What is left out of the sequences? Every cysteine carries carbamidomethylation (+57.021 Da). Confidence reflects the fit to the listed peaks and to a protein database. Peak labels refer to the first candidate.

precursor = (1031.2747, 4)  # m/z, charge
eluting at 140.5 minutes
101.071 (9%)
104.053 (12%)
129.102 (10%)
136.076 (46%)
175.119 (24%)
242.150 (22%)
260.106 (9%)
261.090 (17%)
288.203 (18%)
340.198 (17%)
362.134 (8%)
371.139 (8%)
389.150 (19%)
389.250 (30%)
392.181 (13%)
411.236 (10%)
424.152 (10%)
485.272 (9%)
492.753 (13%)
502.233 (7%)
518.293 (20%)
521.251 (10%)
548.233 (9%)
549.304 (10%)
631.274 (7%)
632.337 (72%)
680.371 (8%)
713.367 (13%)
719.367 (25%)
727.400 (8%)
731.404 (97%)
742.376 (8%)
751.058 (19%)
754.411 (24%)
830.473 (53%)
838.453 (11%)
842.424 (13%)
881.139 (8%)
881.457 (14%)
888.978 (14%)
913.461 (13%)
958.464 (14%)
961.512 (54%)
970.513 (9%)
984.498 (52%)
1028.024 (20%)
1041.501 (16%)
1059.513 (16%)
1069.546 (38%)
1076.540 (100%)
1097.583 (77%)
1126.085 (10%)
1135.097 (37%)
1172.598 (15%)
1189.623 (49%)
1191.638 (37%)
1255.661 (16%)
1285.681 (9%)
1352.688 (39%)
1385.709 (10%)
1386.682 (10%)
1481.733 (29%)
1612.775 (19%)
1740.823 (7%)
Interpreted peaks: 101.071 -> imm Q, 104.053 -> imm M, 136.076 -> imm Y, 175.119 -> y1, 242.150 -> internal LQ, 260.106 -> internal QM, 261.090 -> internal ME, 288.203 -> y2, 340.198 -> internal PNK, 371.139 -> internal QME-H2O, 389.150 -> internal QME, 389.250 -> y3, 392.181 -> internal YLD, 411.236 -> internal PNKA, 424.152 -> internal MEY, 485.272 -> b4, 492.753 -> b9²⁺, 502.233 -> internal LQME, 518.293 -> y4, 548.233 -> internal PATYD, 632.337 -> y5, 719.367 -> b20³⁺, 727.400 -> b6, 731.404 -> y6, 754.411 -> b14²⁺, 830.473 -> y7, 838.453 -> b16²⁺, 842.424 -> b7, 888.978 -> b17²⁺, 913.461 -> b8, 961.512 -> y8, 970.513 -> b18²⁺, 984.498 -> b9, 1028.024 -> b19²⁺, 1059.513 -> y9-NH3, 1069.546 -> b20-H2O²⁺, 1076.540 -> y9, 1097.583 -> b10, 1126.085 -> b21-H2O²⁺, 1135.097 -> b21²⁺, 1172.598 -> y10-NH3, 1189.623 -> y10, 1191.638 -> b22²⁺, 1255.661 -> b23²⁺, 1352.688 -> y11, 1385.709 -> b25²⁺, 1481.733 -> y12, 1612.775 -> y13, 1740.823 -> y14
Match: KLQDEIDAALPNKAPATYDTLLQMEYLDMVVNETLR (0.99)
PTMs: none | Formula: C181H293N45O60S2 | Mass error: -0.1 ppm | Share of listed intensity explained: 89% | From protein: Cytochrome P450 3A13 (Cyp3a13, Q64464) | Location: 330-365 | Measured neutral mass: 4121.070 Da | Order not shown by the fragments: K1-D4, E5-I6, P11-A14, P15-A16

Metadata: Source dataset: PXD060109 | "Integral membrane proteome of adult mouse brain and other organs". Sampled organism(s): Mus musculus. Conditions of this sample: genotype: wild type; material: intestine; extract: integral membrane fraction (carbonate-extracted); time: adult. The digest was prepared with trypsin.